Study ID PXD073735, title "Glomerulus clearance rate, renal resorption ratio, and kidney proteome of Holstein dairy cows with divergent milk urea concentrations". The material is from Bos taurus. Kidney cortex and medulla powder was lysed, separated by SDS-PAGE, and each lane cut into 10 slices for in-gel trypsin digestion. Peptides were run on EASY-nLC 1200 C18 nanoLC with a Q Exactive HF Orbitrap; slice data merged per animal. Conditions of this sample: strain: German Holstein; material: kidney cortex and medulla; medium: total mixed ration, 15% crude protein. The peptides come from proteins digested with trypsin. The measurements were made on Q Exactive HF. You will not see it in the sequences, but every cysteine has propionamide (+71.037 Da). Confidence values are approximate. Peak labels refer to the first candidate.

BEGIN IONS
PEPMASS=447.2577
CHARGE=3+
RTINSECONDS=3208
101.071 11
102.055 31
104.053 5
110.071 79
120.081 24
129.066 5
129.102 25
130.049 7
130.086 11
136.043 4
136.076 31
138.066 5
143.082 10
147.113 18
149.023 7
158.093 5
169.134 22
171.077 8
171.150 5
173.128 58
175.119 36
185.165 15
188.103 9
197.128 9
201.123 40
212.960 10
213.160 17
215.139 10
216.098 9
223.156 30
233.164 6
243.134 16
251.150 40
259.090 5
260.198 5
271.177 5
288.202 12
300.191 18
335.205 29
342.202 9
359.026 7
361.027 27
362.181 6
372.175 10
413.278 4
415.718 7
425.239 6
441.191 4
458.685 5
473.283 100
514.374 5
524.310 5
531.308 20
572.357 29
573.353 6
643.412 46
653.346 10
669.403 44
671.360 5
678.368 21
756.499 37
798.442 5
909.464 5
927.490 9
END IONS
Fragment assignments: 175.119: y1 +R, 288.202: y2 +L, 473.283: y4 +GQ, 572.357: y5 +V, 669.403: y6 +P, 335.205: y6²⁺, 798.442: y7 +E, 927.490: y8 +E, 201.123: b2 +TV, 300.191: b3 +V, 413.278: b4 +L, 671.360: b6 +EE, 158.093: y1-NH3, 271.177: y2-NH3, 524.310: b5-H2O, 653.346: b6-H2O, 173.128: a2, 342.202: int VLE, 372.175: int LEE, 101.071: imm. Q, 102.055: imm. E
Interpretation: TVVLEEPVGQLR, high
Mods: none
Error: +0.4 ppm
Share of listed intensity explained: 42%
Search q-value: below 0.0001
Protein's organism: Bos taurus